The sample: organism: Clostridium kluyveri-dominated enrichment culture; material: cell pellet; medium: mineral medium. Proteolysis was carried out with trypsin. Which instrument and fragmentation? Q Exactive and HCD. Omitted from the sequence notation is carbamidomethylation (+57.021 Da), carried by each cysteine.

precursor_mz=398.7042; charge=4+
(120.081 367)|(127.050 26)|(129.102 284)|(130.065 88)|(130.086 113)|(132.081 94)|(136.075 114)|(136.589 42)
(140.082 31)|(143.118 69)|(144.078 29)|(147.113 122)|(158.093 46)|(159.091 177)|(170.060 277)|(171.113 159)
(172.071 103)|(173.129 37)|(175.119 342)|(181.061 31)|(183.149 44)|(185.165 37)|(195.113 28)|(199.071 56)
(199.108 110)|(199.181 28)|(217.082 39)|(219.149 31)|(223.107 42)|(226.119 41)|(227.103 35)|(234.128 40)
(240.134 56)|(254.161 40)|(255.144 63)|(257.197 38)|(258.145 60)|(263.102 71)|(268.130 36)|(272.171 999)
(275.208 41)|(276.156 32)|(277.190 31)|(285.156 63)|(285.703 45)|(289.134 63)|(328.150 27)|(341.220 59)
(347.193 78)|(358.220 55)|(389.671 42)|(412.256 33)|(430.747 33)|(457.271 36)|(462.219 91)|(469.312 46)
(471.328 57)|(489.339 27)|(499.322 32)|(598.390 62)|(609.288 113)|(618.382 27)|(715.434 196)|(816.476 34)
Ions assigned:
175.119: y1 +R
272.171: y2 +P
136.589: y2^2
257.197: b2 +KK
129.102: b2^2
499.322: b4 +E(+14.02)V
598.390: b5 +V
430.747: b7^2 +FD
158.093: y1-NH3
254.161: y2-H2O
255.144: y2-NH3
471.328: a4
199.071: int. DT-H2O
217.082: int. DT
263.102: int. FD
120.081: immonium F
First choice: KKE(+14.02)VVFDTDEDPR (prob. 0.80)